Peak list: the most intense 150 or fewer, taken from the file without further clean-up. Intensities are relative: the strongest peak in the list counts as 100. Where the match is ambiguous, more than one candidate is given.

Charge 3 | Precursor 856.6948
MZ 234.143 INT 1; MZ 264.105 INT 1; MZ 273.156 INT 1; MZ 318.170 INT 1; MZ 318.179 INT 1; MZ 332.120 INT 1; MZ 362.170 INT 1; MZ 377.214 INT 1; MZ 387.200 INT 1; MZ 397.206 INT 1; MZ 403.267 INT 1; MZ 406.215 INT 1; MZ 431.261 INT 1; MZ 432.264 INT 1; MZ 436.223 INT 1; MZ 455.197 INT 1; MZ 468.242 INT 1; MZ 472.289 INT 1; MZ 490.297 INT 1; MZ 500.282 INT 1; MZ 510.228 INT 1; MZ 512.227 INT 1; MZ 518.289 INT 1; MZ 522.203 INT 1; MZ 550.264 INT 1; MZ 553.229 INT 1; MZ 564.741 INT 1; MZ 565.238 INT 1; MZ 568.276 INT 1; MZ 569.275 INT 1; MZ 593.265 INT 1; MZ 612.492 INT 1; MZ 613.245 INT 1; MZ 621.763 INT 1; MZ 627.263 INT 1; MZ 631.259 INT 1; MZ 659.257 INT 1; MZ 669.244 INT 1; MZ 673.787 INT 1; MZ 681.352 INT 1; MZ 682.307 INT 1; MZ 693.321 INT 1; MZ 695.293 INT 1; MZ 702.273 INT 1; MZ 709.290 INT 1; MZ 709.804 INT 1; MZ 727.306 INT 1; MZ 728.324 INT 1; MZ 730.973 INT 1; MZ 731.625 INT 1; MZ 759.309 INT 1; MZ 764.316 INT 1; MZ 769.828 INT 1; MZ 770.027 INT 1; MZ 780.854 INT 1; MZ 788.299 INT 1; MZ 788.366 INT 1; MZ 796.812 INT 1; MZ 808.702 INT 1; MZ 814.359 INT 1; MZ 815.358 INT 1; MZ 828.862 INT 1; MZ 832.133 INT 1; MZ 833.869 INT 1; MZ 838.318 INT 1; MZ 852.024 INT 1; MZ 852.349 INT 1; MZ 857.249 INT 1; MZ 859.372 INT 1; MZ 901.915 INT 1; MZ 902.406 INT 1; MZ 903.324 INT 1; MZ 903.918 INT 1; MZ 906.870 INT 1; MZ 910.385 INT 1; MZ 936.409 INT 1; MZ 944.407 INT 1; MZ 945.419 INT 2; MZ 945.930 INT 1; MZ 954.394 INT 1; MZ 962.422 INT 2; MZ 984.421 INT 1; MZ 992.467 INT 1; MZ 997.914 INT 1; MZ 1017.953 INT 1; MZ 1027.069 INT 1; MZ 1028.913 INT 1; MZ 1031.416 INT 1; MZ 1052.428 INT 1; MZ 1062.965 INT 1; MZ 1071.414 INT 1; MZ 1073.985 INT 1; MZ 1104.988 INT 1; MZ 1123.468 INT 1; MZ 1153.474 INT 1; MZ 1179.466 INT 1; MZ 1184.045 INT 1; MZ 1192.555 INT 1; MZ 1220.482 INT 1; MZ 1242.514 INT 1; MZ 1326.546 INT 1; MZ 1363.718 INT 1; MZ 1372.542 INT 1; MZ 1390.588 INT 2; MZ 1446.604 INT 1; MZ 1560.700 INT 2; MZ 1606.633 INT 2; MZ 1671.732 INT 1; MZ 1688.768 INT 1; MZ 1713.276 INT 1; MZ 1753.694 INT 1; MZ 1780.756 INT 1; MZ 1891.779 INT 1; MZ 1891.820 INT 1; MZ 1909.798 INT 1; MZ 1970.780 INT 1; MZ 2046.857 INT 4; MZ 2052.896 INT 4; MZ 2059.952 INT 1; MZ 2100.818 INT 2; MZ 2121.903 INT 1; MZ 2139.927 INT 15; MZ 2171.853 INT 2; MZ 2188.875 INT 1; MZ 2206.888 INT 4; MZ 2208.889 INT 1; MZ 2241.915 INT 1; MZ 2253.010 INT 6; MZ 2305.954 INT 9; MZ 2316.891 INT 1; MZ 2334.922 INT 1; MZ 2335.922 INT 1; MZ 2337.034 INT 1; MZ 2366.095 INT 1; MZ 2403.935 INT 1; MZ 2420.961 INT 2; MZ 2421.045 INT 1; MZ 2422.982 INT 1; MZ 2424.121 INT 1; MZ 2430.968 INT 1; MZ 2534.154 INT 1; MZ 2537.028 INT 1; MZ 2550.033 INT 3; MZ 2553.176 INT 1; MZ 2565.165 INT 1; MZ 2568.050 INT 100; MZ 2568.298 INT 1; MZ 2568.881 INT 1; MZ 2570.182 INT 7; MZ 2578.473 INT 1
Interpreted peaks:
m/z 234.143: y2
m/z 397.206: y3
m/z 468.242: y4
m/z 728.324: y6
m/z 815.358: y7
m/z 962.422: y8
m/z 1179.466: y10
m/z 1326.546: y11
m/z 1780.756: y15
m/z 1909.798: y16
m/z 2046.857: y17
m/z 2206.888: y18
m/z 2305.954: y19
m/z 1153.474: y19^2
m/z 2420.961: y20
m/z 362.170: b3
m/z 522.203: b4
m/z 659.257: b5
m/z 788.299: b6
m/z 903.324: b7
m/z 1031.416: b8
m/z 564.741: b9^2
m/z 1242.514: b10
m/z 621.763: b10^2
m/z 695.293: b11^2
m/z 1446.604: b12
m/z 1606.633: b13
m/z 1753.694: b14
m/z 2100.818: b17
m/z 2171.853: b18
m/z 2334.922: b19
m/z 944.407: y8-H2O
m/z 1891.779: y16-H2O
m/z 2188.875: y18-H2O
m/z 613.245: b10-NH3^2
m/z 1372.542: b11-NH3
m/z 2316.891: b19-H2O
m/z 2403.935: b20-H2O
m/z 631.259: a5
m/z 2568.050: precursor
m/z 510.228: int. HEDK
m/z 565.238: b9^2 iso1
m/z 2335.922: b19 iso1
Interpretation: FDVC[+57.0215]HEDKPNFGC[+57.0215]FSMEAYSK
Match confidence: 0.99
Competing matches: none
PTMs: carbamidomethylation on C4 and carbamidomethylation on C13
Theoretical neutral mass: 2567.0556 Da
Share of listed intensity explained: 64%
Bonds covered: 18 of 20
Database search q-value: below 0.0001
Precursor neutral mass: 2567.063 Da
Order not shown by the fragments: M16-E17, S20-K21
Looks chimeric with: FGLISYSNQPQSHFSLHDYDSK [z=3] - b3 318.179, b4 431.261, y5 627.263, b6 681.352, y6 764.316, y13 1560.700, y17 2052.896, y18 2139.927, y19 2253.010, b20 2337.034, y20 2366.095

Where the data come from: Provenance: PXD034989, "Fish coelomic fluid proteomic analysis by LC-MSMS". Protease for the digest: trypsin. What were the spectra measured on? timsTOF Pro.